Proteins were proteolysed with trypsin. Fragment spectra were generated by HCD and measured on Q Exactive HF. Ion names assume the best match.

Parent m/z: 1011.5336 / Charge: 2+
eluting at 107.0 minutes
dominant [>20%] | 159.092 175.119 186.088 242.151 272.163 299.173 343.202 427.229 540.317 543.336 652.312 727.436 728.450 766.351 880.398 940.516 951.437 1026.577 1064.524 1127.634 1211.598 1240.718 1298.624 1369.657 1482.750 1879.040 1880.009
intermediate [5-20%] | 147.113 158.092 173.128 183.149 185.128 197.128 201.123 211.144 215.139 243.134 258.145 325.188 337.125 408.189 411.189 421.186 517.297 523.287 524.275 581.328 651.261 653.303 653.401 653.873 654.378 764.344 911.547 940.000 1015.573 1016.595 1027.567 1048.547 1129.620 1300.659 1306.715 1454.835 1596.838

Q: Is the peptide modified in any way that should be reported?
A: Yes, it bears oxidation on M4.

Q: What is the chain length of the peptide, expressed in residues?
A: The peptide is 17 residues long.

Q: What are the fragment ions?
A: y1 +K (147.113), y4 +LEQ (517.297), y6 +PL (727.436), y8 +AL (911.547), y9 +D (1026.577), y10 +T (1127.634), y11 +L (1240.718), y13 +TL (1454.835), b3 +SFW (421.186), y2-17 (258.145), b5-18 (651.261), b6-18 (764.344), int(PLLEQ) (581.328), W immonium (159.092)

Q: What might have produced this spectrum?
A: SFWM[+15.9949]TLLTDALPLLEQK
Est. probability: 99%
Alternative assignments: -

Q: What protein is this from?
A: Nuclear pore complex protein Nup85 (NUP85, Q9BW27), residues 572 to 588.

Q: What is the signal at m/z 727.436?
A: The peak at m/z 727.436 is y6: the last 6 residues (PLLEQK), charge 1+.